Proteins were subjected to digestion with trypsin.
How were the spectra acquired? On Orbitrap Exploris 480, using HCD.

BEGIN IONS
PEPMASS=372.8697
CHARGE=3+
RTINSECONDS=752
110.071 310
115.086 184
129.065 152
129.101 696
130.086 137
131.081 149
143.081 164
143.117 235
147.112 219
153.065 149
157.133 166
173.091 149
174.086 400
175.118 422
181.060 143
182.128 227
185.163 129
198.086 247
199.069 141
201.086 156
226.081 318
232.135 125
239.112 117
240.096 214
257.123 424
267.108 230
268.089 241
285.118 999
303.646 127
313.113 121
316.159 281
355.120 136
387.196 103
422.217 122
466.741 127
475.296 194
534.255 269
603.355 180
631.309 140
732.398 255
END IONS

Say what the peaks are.
y1 = 175.12, y6 = 732.40, y4 = 475.30, y5 = 603.36, a2 = 157.13, y8++ = 466.74, y7-H2O++ = 422.22

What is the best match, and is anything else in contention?
1. IAAEEQTAKR: almost certain

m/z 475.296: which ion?
At m/z 475.296: y4, corresponding to the last 4 residues (TAKR), charge 1+.

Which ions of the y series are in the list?
y1, y4, y5, y6 and y8.

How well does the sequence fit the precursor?
Calculation gives m/z 372.8718, hence an error of -5.6 ppm.